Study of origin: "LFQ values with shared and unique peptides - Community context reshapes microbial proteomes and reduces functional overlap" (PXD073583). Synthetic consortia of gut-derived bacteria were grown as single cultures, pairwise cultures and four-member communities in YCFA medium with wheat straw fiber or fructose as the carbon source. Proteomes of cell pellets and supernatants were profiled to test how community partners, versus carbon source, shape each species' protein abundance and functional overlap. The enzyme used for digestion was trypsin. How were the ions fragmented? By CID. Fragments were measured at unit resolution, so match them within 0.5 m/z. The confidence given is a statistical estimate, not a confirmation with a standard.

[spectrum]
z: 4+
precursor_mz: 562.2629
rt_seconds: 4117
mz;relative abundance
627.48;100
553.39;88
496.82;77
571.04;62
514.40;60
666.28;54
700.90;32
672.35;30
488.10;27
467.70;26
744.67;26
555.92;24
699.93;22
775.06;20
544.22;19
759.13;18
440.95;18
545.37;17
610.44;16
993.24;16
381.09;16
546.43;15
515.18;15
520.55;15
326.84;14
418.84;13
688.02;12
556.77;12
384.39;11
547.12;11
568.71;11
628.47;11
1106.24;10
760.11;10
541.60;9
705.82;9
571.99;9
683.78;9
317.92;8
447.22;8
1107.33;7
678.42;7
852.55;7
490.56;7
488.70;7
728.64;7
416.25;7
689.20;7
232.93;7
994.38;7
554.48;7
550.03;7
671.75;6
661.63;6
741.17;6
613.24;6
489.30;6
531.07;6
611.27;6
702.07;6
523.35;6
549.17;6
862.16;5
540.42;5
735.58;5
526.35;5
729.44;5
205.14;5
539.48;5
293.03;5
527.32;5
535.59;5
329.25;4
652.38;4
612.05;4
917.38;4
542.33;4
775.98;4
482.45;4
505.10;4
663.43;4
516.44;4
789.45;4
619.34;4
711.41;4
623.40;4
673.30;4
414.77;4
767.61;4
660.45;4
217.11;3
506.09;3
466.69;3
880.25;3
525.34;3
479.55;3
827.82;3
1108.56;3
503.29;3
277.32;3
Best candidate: MTYEYASM(+15.99)LLM(+15.99)LDVHSPGR
How sure: 98%
Close rivals: n/a
PTMs: oxidation on M8 and oxidation on M11 | Precursor mass error: +0.3 ppm | Backbone bonds with an ion: 12 of 18 | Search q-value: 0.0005 | Species: Butyrivibrio fibrisolvens | Measured neutral mass: 2245.022 Da | Stretches of unproven order: Y3-Y5, V14-H15, S16-R19
Ion assignments:
- y4, 416.25
- y6, 652.38
- y6++, 326.84
- y7++, 384.39
- y8, 880.25
- y8++, 440.95
- y9++, 514.40
- y10++, 571.04
- y10+++, 381.09
- y11++, 627.48
- y11+++, 418.84
- y12++, 700.90
- y12+++, 467.70
- y13++, 744.67
- y13+++, 496.82
- y14+++, 520.55
- y18+++, 705.82
- b2, 232.93
- b5, 688.02
- b6, 759.13
- b8, 993.24
- b9, 1106.24
- b10++, 610.44
- b11++, 683.78
- b6-H2O, 741.17
- y5 or b9++, 553.39
- b6 isotope, 760.11
- b8 isotope, 994.38
- b9 isotope, 1107.33